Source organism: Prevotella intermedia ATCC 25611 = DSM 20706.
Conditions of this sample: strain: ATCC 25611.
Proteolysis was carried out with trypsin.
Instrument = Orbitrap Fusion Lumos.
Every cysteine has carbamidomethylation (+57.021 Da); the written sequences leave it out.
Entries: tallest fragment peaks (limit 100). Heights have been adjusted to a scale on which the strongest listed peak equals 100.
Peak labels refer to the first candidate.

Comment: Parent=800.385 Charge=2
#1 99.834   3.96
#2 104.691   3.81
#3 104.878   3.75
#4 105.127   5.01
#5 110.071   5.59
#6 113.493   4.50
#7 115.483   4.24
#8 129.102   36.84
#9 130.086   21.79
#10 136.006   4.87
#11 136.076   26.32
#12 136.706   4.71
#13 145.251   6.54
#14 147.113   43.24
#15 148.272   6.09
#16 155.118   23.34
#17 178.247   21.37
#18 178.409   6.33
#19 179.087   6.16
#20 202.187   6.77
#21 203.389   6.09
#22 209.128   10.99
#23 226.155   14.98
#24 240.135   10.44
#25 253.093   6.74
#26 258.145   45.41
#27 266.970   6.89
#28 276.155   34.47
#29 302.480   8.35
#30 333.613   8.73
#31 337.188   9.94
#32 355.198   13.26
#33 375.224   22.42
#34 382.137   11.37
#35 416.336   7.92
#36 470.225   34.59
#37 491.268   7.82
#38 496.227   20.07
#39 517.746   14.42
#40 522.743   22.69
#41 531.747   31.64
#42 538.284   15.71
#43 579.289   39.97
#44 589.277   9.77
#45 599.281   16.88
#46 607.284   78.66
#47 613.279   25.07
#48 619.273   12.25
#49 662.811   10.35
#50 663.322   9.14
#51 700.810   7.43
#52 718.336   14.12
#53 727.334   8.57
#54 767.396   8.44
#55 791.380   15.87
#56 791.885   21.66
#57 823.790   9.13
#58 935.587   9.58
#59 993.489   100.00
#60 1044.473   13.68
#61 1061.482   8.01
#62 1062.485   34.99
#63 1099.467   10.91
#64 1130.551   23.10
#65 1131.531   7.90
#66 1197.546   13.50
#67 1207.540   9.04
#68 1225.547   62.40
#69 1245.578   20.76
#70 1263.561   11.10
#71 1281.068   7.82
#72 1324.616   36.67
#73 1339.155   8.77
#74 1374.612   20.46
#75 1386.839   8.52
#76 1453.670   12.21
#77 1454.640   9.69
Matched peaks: 147.113 -> y1, 276.155 -> y2, 375.224 -> y3, 538.284 -> y4, 767.396 -> y7, 993.489 -> y9, 1130.551 -> y10, 1245.578 -> y11, 1374.612 -> y12, 226.155 -> b2, 355.198 -> b3, 470.225 -> b4, 607.284 -> b5, 496.227 -> b9(2+), 1062.485 -> b10, 531.747 -> b10(2+), 1225.547 -> b11, 613.279 -> b11(2+), 1324.616 -> b12, 662.811 -> b12(2+), 1453.670 -> b13, 727.334 -> b13(2+), 129.102 -> y1-H2O, 130.086 -> y1-NH3, 258.145 -> y2-H2O, 209.128 -> b2-NH3, 337.188 -> b3-H2O, 589.277 -> b5-H2O, 1044.473 -> b10-H2O, 522.743 -> b10-H2O(2+), 1207.540 -> b11-H2O, 579.289 -> a5, 1197.546 -> a11, 791.380 -> precursor-H2O(2+), 253.093 -> int DH, 382.137 -> int EDH, 619.273 -> int PEASAY, 110.071 -> immonium H, 136.076 -> immonium Y, 791.885 -> precursor-H2O(2+) iso1
Best match: (+26.02)-AKEDHPEASAYVEK
ID confidence: highly likely
Modified residues: an acetaldehyde adduct on the N-terminus
Monoisotopic mass: 1598.7577 Da
Share of listed intensity explained: 76%
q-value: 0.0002
Measured neutral mass: 1598.755 Da
Residues whose order the peaks leave open: A1-K2, P6-E7, A8-S9